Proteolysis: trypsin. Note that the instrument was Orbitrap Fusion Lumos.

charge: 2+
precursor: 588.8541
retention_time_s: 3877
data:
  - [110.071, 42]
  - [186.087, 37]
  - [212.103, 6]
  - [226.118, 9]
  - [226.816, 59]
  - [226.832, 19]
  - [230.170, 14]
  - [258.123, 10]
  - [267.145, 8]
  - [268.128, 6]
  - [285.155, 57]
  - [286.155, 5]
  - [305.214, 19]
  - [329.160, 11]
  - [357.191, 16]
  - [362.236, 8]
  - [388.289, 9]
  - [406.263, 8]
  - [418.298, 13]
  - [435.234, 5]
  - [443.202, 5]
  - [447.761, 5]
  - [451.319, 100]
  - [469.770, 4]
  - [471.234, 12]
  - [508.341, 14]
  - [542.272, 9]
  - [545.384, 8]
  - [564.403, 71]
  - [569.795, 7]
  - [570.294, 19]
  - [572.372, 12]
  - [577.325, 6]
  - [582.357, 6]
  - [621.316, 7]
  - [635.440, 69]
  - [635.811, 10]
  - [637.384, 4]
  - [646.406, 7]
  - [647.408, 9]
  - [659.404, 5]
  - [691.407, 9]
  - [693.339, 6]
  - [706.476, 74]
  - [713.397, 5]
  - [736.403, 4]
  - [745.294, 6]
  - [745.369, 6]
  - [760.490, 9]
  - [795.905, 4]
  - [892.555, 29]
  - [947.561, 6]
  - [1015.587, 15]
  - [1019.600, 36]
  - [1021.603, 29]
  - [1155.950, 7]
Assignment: NAVWAAIK[TMTpro] (0.99)
Modified residues: a TMTpro tag on K8 | Mass error: -4.3 ppm | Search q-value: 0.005 | Residues whose order the peaks leave open: N1-A2
Peak identities: 451.32: y1, 564.40: y2, 635.44: y3, 706.48: y4, 892.56: y5, 186.09: b2, 285.16: b3, 471.23: b4, 542.27: b5, 267.15: b3-18, 268.13: b3-17, 258.12: WA internal, 286.16: VW internal, 329.16: WAA internal, 357.19: AVW internal, 305.21: tag ion